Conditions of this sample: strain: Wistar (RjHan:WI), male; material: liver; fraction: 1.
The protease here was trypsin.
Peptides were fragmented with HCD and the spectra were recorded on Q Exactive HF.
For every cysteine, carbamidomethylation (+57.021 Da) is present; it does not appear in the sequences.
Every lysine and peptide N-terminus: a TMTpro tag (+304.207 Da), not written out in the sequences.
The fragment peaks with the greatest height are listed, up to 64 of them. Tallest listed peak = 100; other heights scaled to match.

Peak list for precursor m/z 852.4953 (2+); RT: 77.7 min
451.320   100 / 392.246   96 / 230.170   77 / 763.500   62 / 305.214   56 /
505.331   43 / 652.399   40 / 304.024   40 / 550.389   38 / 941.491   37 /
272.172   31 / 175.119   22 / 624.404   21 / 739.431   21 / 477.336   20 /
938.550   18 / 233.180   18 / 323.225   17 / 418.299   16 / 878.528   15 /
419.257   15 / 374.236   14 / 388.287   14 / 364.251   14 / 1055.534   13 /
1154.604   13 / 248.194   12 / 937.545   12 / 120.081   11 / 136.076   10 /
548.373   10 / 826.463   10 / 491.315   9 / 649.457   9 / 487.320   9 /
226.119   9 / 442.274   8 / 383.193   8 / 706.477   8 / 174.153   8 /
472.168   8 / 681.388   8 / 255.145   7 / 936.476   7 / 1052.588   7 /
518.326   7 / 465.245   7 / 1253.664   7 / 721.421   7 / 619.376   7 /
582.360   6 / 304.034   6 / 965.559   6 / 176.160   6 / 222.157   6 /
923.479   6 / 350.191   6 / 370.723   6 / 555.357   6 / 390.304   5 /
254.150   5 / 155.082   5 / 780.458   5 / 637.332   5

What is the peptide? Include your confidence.
1. SLFSSN(deam)GGVVK | 0.99

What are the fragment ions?
451.320: y(1) +K; 550.389: y(2) +V; 649.457: y(3) +V; 706.477: y(4) +G; 763.500: y(5) +G; 878.528: y(6) +N(deam); 965.559: y(7) +S; 1052.588: y(8) +S; 392.246: b(1) +S; 505.331: b(2) +L; 652.399: b(3) +F; 739.431: b(4) +S; 826.463: b(5) +S; 941.491: b(6) +N(deam); 1055.534: b(8) +GG; 1154.604: b(9) +V; 1253.664: b(10) +V; 487.320: b(2)-H2O; 721.421: b(4)-H2O; 923.479: b(6)-H2O; 364.251: a(1); 477.336: a(2); 624.404: a(3); 120.081: imm F; 305.214: intact tag

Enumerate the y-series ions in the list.
y1, y2, y3, y4, y5, y6, y7 and y8.